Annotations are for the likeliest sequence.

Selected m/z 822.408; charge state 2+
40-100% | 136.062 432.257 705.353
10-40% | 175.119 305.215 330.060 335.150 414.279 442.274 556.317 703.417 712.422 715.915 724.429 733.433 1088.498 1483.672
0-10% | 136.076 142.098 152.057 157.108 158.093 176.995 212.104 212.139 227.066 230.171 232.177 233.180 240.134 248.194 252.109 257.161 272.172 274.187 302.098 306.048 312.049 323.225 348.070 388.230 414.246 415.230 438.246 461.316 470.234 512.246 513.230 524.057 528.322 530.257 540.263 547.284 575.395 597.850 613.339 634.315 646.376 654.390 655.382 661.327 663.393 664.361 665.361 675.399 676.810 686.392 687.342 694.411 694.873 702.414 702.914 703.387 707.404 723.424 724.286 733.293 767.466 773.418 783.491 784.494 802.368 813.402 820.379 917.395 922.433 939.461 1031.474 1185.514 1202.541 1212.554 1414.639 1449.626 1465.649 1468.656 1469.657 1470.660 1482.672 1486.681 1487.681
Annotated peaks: 157.108 is y1-H2O | 158.093 is y1-NH3 | 175.119 is y1 | 212.104 is int PN | 257.161 is y2-NH3 | 274.187 is y2 | 305.215 is tag ion | 414.246 is y4-H2O | 414.279 is a1 | 415.230 is y4-NH3 | 432.257 is y4 | 442.274 is b1 | 470.234 is b6²⁺ | 528.322 is a2 | 530.257 is y5-NH3 | 540.263 is b8-H2O²⁺ | 547.284 is y5 | 556.317 is b2 | 613.339 is b3 | 634.315 is y6 | 676.810 is b11-H2O²⁺ | 687.342 is y7-H2O | 705.353 is y7 | 802.368 is y8-H2O | 813.402 is parent-H2O²⁺ | 820.379 is y8 | 917.395 is y9-NH3 | 922.433 is b6-NH3 | 939.461 is b6 | 1031.474 is y10 | 1088.498 is y11 | 1185.514 is y12-NH3 | 1202.541 is y12 | 1212.554 is b9
Interpretation: (tmtpro)-HNGPNDASDGTVR
Assignment confidence: 0.99
PTMs: a TMTpro tag on the N-terminus | Elemental formula: C60[13C]7H107N21[15N]2O25 | Calculated mass: 1642.7984 Da | From protein: Heterogeneous nuclear ribonucleoprotein H3 (Hnrnph3, D3Z3N4) | Species: Mus musculus | Precursor neutral mass: 1642.801 Da

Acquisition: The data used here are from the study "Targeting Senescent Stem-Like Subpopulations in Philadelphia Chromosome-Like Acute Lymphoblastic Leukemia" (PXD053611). Organism of origin: Mus musculus. The sample was digested using trypsin. MS instrument: Q Exactive HF | fragmentation: HCD.